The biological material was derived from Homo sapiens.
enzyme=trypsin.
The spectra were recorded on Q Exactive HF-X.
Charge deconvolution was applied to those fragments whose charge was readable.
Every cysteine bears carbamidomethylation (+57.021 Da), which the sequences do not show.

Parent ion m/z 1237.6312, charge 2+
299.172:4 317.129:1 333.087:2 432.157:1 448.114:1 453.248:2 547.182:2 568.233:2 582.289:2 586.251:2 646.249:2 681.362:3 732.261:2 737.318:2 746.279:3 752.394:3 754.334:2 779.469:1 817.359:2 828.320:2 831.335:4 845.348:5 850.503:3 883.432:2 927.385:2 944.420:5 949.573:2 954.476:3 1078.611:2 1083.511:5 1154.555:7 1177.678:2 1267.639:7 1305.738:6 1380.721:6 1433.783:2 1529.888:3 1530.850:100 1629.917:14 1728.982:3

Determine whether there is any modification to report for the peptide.
Yes, the peptide is modified: a SILAC label on K25.

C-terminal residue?
Lysine (K).

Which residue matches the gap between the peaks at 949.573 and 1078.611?
Spacing 129.038 -> glutamate (E), residue mass 129.043.

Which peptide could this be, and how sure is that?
{"NAIDDGCVVPGAGAVEVAMAEALIK(+4)": 0.99}

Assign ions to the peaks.
299.172 [b3]; 317.129 [int GCV]; 333.087 [int DGC]; 432.157 [int DGCV]; 448.114 [int DDGC]; 453.248 [int PGAGAV]; 568.233 [b6-H2O]; 586.251 [b6]; 746.279 [b7]; 779.469 [y7]; 828.320 [b8-NH3]; 845.348 [b8]; 850.503 [y8]; 927.385 [b9-NH3]; 944.420 [b9]; 949.573 [y9]; 1078.611 [y10]; 1177.678 [y11]; 1305.738 [y13]; 1433.783 [y15]; 1530.850 [y16]; 1629.917 [y17]; 1728.982 [y18]